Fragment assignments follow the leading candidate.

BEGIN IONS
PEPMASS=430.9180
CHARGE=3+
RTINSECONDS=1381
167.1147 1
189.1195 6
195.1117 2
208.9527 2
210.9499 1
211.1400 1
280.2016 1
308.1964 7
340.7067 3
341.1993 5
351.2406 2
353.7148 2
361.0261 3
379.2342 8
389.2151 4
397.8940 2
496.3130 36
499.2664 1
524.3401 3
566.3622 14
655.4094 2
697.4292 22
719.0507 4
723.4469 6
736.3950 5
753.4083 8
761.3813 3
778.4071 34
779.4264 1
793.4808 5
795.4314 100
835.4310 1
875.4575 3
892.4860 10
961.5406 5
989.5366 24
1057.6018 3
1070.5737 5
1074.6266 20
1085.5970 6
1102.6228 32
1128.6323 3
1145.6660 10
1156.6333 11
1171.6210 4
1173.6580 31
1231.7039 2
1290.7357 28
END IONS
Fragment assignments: 496.3130 -> y5, 566.3622 -> b4, 340.7067 -> b5++, 795.4314 -> b6, 892.4860 -> b7, 989.5366 -> b8, 1102.6228 -> b9, 1173.6580 -> b10, 778.4071 -> b6-NH3, 389.2151 -> b6-H2O++, 875.4575 -> b7-NH3, 1085.5970 -> b9-NH3, 1156.6333 -> b10-NH3, 961.5406 -> a8, 1074.6266 -> a9, 1145.6660 -> a10, 1290.7357 -> parent, 195.1117 -> int. PP, 308.1964 -> int. PPL, 379.2342 -> int. PPLA
Proposed sequence: RPRRNDPPLAV [0.99]
Modifications: none | Chemical formula: C55H95N21O15 | Intensity explained: 79% | Bond coverage: 7 of 10 | From protein: H(+)/Cl(-) exchange transporter 3 (CLCN3, P51790) | Location: 659-669 | Species: Homo sapiens | Precursor neutral mass: 1289.732 Da

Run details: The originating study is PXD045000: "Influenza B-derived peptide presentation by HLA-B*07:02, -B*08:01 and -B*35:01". Sample species: Homo sapiens. The study identifies influenza B virus peptides presented by HLA-B*07:02, -B*08:01 and -B*35:01, using C1R B-lymphoblastoid cells transfected with each allele, infected with influenza B or left uninfected, and profiling HLA class I immunopeptidomes. This deposit holds the uninfected C1R.B*07:02 and C1R.B*35:01 samples, each split into 9 peptide fraction pools. Experimental condition: strain: C1R.B*07:02; material: B-lymphoblastoid cells; genotype: transfected with HLA-B*07:02; treatment: uninfected; extract: HLA class I peptides immunopurified with W6/32 antibody; fraction: pool 3. A protease was not used on the sample before the peptides were measured. The mass spectrometer was Q Exactive.